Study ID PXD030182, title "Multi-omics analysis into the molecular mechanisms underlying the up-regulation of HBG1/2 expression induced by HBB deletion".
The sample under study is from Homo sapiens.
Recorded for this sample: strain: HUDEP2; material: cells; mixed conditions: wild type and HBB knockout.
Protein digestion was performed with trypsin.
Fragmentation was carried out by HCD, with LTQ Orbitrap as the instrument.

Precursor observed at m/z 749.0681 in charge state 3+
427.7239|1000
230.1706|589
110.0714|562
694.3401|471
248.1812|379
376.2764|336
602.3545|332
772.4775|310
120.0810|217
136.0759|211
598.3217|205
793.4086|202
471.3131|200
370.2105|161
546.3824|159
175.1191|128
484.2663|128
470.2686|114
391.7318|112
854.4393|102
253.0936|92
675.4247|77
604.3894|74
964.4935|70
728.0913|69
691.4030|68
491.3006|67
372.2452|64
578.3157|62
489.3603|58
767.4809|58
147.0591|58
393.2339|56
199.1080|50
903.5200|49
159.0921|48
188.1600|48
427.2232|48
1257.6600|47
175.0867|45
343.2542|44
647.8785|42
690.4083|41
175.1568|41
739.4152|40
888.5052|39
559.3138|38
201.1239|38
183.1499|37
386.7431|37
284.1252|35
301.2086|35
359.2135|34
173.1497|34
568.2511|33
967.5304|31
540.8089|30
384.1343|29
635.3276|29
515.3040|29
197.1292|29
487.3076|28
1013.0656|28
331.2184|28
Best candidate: (tmt)-AAVMHDILDM(ox)MPEGIK(tmt) (0.95)
Formula: C92[13C]8H167N21[15N]2O28S3 | Monoisotopic mass: 2244.1722 Da | Matched intensity: 59% | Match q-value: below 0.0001 | Protein match: Pre-mRNA-processing-splicing factor 8 (PRPF8, Q6P2Q9) | Residues: 687-702 | Organism: Homo sapiens | Residues the ladder does not order: none
Interpreted peaks: 110.0714 (immonium H), 230.1706 (cleaved tag), 253.0936 (internal HD), 284.1252 (internal PEG), 301.2086 (b1), 370.2105 (b5^2+), 372.2452 (b2), 376.2764 (y1), 384.1343 (internal MHD), 386.7431 (y5^2+), 427.7239 (b6^2+), 471.3131 (b3), 484.2663 (b7^2+), 489.3603 (y2), 540.8089 (b8^2+), 546.3824 (y3), 598.3217 (b9^2+), 602.3545 (b4), 675.4247 (y4), 739.4152 (b5), 772.4775 (y5), 854.4393 (b6), 903.5200 (y6), 967.5304 (b7)
Another precursor seems to contribute: (tmt)-FSNISEGLSNYSIIDK(tmt) (3+, m/z 749.07): 491.3006 (y2), 578.3157 (b3), 604.3894 (y3), 691.4030 (b4), 964.4935 (b7)